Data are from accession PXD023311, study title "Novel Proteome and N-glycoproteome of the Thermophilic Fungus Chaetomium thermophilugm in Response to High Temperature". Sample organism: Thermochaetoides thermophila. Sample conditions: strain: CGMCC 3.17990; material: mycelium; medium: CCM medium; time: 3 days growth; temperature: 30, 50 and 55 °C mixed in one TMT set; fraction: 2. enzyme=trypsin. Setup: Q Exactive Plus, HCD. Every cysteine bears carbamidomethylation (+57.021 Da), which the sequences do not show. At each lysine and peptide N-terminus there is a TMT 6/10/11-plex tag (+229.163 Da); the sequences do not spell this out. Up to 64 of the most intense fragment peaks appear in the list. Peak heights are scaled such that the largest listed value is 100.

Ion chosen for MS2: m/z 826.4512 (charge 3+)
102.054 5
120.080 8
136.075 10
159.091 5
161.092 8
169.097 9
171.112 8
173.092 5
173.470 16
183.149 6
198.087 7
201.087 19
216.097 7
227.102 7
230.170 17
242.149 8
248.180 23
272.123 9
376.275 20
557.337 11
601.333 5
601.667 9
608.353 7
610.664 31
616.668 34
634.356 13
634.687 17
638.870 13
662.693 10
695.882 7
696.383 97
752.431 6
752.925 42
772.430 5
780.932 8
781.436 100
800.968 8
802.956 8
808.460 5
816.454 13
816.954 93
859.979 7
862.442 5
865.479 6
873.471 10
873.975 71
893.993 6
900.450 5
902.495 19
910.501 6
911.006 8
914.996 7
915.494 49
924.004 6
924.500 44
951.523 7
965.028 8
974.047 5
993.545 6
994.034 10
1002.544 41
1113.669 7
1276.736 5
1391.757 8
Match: KYYSIYDLGANTVGLAEAA (0.99)
Monoisotopic mass: 2476.3255 Da; Mass error: +2.5 ppm; Matched intensity: 66%; Backbone bonds with an ion: 10 of 18; From protein: Aspartic-type endopeptidase-like protein (CTHT_0016370, G0S288); Residues: 378-396; Protein's organism: Chaetomium thermophilum; Order not shown by the fragments: K1-I5, V13-G14, L15-E17
Peak assignments: 161.092 = y2+ +AA, 1113.669 = b5+, 557.337 = b5++, 1276.736 = b6+ +Y, 638.870 = b6++, 1391.757 = b7+ +D, 696.383 = b7++, 752.925 = b8++ +L, 781.436 = b9++ +G, 816.954 = b10++ +A, 873.975 = b11++ +N, 924.500 = b12++ +T, 1002.544 = b14++ +VG, 272.123 = y3-H2O+, 772.430 = b9-H2O++, 915.494 = b12-H2O++, 965.028 = b13-H2O++, 993.545 = b14-H2O++, 994.034 = b14-NH3++, 171.112 = int(LG), 173.092 = int(AE-CO), 198.087 = int(NT-H2O), 201.087 = int(AE), 216.097 = int(NT), 242.149 = int(LGA), 102.054 = E immonium, 136.075 = Y immonium, 230.170 = intact tag